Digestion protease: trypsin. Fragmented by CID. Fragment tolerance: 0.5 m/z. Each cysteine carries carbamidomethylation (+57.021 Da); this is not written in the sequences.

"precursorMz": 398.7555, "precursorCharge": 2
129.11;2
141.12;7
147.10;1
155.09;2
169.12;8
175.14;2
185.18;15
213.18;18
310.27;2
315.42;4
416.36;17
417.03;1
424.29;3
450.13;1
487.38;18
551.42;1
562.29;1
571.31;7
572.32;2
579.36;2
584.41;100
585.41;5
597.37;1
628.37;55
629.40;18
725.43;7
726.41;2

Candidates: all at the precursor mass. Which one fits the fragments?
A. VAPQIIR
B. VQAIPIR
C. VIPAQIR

Answer: C
For the b and y ions, the match counts are 1 for A, 1 for B and 6 for C.

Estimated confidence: 90%
Interpreted peaks: 175.14 y1; 416.36 y3; 487.38 y4; 584.41 y5; 213.18 b2; 310.27 b3; 185.18 a2; 585.41 y5 13C